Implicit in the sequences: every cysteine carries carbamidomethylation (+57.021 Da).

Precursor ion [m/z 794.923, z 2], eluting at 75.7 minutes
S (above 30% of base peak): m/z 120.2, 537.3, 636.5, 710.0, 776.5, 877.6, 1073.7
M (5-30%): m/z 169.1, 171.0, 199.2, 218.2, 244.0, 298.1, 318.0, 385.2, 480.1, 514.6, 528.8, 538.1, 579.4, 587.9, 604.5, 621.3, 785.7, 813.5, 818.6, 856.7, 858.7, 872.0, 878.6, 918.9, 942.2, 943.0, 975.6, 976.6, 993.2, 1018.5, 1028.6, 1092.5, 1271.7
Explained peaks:
120.2  immonium F
218.2  y2
537.3  y11++
587.9  y12++
604.5  y6-H2O
636.5  y13++
710.0  y14++
776.5  y8
813.5  b8
877.6  y9
878.6  y9 M+1
976.6  y10
1073.7  y11
1271.7  y13
Sequences that fit: {"IGFPTPVTGPFGAEAK": 0.99}
PTMs: none | Calculated monoisotopic mass: 1587.8297 Da | Share of listed intensity explained: 60% | Backbone bonds with an ion: 8 of 15 | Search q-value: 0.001 | From protein: ABC transporter substrate-binding protein (KEC54_07240, A0A2N9AVN4) | Organism: Methylorubrum extorquens | Precursor neutral mass: 1587.831 Da

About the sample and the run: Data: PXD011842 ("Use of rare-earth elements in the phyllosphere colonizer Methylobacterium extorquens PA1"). Sample from Methylorubrum extorquens PA1. Recorded for this sample: strain: PA1; material: bacterial cells. The peptides result from digestion with trypsin. Instrument: Orbitrap Fusion; fragmentation: HCD. Fragment masses are of low resolution, good to about 0.5 m/z.